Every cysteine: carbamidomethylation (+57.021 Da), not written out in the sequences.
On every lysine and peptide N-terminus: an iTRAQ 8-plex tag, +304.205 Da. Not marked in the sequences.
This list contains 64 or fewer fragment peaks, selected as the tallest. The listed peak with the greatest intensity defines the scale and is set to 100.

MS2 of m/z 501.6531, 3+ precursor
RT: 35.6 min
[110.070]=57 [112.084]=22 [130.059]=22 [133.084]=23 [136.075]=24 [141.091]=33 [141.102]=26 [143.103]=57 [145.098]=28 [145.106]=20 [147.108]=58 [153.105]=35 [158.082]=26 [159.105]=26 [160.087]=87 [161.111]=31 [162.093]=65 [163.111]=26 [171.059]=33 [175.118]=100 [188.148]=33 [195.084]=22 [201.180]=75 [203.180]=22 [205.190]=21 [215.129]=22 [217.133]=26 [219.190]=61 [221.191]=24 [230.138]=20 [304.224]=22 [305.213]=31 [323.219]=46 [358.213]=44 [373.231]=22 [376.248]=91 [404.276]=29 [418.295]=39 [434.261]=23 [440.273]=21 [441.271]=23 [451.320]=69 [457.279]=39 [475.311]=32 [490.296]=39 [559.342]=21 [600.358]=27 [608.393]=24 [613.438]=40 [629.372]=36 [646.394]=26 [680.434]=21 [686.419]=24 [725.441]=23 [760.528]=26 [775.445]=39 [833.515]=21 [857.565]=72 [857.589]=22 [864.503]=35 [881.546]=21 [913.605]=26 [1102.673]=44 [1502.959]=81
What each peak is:
y1+	175.118
b1+	376.248
y7+	857.565
b7+	1102.673
int. PFL	358.213
y5+	613.438
int. PFLV	457.279
b2+	490.296
b3-NH3+	629.372
whole tag	305.213
b3+	646.394
b4-H2O+	725.441
Proposed sequence: ANRPFLVLIR
Reliability: 99%
Error: -1.7 ppm | Intensity explained: 25% | From protein: Antithrombin-III (Serpinc1, P32261) | Precursor neutral mass: 1501.937 Da | Order taken from the database: P4-F5, L6-V7

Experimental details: Sampled organism(s): Mus musculus. Sample conditions: material: cultured fibroblast cells; time: 24 h treatment; medium: DMEM with 10% fetal bovine serum; mixed in run: normal NIH-3T3 and Ras-transformed NIH-3T3 cells treated with vehicle (DMSO), geldanamycin, PU-H71 or pochoxime A. The protein sample was treated with trypsin for digestion. The data come from TripleTOF 5600.